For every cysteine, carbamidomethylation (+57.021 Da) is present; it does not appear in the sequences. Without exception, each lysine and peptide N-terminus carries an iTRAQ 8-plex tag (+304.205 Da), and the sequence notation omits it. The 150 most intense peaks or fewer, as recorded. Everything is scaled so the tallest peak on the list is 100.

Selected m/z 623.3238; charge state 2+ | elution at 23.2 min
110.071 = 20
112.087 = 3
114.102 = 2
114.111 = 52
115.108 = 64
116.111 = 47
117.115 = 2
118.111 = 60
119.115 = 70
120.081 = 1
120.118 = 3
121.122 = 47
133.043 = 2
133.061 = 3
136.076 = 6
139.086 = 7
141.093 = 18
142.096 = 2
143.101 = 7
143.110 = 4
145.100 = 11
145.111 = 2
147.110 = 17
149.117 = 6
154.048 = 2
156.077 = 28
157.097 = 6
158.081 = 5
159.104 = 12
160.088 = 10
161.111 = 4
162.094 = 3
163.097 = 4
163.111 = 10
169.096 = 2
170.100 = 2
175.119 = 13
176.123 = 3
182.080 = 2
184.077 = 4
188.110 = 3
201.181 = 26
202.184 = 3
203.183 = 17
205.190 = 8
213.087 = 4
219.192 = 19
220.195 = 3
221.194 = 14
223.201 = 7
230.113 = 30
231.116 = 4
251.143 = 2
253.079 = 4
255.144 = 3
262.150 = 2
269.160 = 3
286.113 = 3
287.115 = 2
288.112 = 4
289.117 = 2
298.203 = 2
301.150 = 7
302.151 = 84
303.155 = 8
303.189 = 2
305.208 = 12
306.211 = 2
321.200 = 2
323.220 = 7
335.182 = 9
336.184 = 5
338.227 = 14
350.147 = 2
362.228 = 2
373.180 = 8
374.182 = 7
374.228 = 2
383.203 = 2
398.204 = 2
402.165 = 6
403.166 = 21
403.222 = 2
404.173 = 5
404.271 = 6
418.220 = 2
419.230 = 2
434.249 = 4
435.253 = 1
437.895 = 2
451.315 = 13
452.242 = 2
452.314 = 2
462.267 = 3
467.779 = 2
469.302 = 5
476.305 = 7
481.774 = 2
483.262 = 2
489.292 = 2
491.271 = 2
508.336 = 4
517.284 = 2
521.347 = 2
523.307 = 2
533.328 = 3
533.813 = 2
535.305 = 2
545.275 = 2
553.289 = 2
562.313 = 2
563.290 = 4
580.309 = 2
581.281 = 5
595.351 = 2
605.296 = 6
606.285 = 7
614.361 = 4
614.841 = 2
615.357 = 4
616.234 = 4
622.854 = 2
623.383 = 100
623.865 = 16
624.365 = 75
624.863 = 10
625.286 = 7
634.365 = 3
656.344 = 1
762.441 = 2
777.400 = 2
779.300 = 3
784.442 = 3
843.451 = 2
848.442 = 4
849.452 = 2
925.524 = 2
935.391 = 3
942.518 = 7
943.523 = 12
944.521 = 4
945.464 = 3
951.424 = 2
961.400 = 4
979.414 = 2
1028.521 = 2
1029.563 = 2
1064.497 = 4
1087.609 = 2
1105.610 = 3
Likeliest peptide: M[+15.9949]EPVAPAPN
Est. probability: 65%
Competing matches: none
Precursor neutral mass: 1244.633 Da
Fragment ions:
m/z 133.061: y1
m/z 230.113: y2
m/z 301.150: y3
m/z 398.204: y4
m/z 452.242: b1
m/z 581.281: b2
m/z 777.400: b4
m/z 848.442: b5
m/z 213.087: y2-NH3
m/z 517.284: b2-CH4SO
m/z 563.290: b2-H2O
m/z 784.442: b5-CH4SO
m/z 553.289: a2
m/z 305.208: whole tag
m/z 114.102: reporter
m/z 114.111: reporter
m/z 115.108: reporter
m/z 116.111: reporter
m/z 117.115: reporter
m/z 118.111: reporter
m/z 119.115: reporter
m/z 120.118: reporter
m/z 121.122: reporter
m/z 231.116: y2 isotope
m/z 306.211: whole tag isotope
m/z 849.452: b5 isotope

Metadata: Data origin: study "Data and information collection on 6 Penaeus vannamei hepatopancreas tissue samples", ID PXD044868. Sample origin: Penaeus vannamei. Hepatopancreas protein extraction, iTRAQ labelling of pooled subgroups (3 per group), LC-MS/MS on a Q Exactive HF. The sample: material: hepatopancreas; treatment: white spot syndrome virus infection; time: 12 h post infection. Protein digestion was performed with trypsin. For these measurements the instrument was Q Exactive HF.